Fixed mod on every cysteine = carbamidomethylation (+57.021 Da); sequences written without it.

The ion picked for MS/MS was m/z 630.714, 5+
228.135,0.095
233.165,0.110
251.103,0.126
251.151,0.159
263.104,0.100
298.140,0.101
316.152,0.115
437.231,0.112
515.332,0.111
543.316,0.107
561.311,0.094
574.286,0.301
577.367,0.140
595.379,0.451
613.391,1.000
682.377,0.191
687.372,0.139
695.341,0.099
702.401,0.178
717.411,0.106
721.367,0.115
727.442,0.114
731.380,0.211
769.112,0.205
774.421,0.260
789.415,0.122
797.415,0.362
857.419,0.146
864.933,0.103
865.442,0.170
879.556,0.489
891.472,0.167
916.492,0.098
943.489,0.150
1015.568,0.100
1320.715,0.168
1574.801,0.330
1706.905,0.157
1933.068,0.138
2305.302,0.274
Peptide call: IHWHLFGMGNEVDIHSAFFHGQILTDK
Match confidence: 0.90
Mods: none
Chemical formula: C146H209N39O38S
Monoisotopic mass: 3148.5341 Da
Share of listed intensity explained: 20%
Bond coverage: 8 of 26
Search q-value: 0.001
Protein: ferroxidase (cp, Q7ZU12)
Protein's organism: Danio rerio
Neutral mass: 3148.534 Da
Order not shown by the fragments: I1-H2, F6-G7, M8-V12, D13-H20, Q22-K27
Peak assignments: 251.151 is b2; 437.231 is b3; 574.286 is b4; 687.372 is b5; 717.411 is y6; 774.421 is y7; 864.933 is y15^2+; 865.442 is y15^2+ M+1; 891.472 is b7

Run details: Material from Danio rerio was analysed. Recorded for this sample: material: regenerating mandible tissue. Digestion of the proteins employed trypsin. Acquired on Q Exactive HF. Charge deconvolution was applied to those fragments whose charge was readable.